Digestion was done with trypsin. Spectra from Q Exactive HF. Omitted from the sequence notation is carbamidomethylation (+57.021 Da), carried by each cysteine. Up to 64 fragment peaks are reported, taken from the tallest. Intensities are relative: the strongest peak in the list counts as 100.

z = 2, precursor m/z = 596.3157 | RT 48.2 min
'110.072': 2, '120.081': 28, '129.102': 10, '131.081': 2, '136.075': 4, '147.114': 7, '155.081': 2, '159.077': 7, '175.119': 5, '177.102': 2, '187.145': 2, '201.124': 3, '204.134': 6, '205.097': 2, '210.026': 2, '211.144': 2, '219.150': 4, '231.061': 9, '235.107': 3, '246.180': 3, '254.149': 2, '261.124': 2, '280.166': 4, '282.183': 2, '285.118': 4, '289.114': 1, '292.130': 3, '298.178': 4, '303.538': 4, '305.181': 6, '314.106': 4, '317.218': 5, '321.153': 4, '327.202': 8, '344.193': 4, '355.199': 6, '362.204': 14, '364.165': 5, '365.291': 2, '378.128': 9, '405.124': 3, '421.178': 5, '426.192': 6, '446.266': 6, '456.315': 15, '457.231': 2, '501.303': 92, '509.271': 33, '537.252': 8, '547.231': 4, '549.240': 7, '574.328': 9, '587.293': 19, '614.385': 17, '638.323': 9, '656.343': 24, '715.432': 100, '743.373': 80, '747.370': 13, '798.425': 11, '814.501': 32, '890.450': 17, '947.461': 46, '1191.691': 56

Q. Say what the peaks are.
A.
147.114: y1+
317.218: y3+
501.303: y5+
614.385: y6+
715.432: y7+
814.501: y8+
231.061: b2+
378.128: b3+
129.102: y1-H2O+
280.166: internal LPS-H2O
298.178: internal LPS
355.199: internal LPSG
120.081: imm(F)

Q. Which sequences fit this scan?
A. DDFVTLPSGIK 99%

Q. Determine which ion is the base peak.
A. The ion y7+ gives the peak at m/z 715.432; it corresponds to the last 7 residues (TLPSGIK), charge 1+.

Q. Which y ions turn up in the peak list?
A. y1, y3, y5, y6, y7 and y8.

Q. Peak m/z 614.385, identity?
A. Assignment for m/z 614.385: y6+, i.e. the last 6 residues (LPSGIK), charge 1+.